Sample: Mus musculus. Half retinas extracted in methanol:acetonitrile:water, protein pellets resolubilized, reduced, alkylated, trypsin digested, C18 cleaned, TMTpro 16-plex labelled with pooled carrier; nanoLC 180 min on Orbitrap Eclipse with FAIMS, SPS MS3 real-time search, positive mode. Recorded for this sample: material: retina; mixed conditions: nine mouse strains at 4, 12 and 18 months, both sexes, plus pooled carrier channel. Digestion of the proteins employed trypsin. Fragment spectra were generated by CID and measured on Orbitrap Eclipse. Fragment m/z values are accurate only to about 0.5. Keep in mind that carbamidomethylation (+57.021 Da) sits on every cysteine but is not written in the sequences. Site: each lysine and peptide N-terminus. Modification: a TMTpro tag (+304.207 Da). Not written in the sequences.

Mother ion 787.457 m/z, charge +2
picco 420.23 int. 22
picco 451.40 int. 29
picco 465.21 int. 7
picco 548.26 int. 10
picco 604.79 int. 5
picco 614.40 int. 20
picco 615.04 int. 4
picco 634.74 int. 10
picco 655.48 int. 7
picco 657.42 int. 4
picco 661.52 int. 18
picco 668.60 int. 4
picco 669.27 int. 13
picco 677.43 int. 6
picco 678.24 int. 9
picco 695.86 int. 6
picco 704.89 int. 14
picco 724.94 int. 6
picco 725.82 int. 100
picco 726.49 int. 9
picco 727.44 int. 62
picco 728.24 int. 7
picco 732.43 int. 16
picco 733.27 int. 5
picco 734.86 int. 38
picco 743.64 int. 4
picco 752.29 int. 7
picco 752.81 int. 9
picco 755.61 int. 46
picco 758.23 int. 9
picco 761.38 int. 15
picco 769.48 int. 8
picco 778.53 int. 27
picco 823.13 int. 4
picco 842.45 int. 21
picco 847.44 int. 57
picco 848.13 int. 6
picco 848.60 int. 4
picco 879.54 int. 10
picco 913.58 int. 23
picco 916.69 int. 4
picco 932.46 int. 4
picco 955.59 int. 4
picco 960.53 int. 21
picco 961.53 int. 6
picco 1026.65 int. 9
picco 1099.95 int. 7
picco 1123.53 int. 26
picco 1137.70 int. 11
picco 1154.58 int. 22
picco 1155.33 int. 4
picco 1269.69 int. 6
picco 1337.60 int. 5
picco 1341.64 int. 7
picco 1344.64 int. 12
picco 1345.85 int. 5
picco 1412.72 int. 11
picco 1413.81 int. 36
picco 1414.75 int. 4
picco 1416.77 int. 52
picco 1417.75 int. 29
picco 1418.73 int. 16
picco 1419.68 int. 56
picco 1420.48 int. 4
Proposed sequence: DQLADLYK
How sure: near certain, 99%
Lower-ranked matches: none close
Intensity explained: 40%
Bonds covered: 7 of 7
Cleavage: one end was not made by the enzyme
Labelled peaks:
b1	420.23
y1	451.40
b2	548.26
y2	614.40
b3	661.52
y3	727.44
y3 iso1	728.24
b4	732.43
b4 iso1	733.27
prec-H2O++	778.53
y4	842.45
b5	847.44
y5	913.58
a6	932.46
b6	960.53
b6 iso1	961.53
y6	1026.65
b7	1123.53
y7-NH3	1137.70
y7	1154.58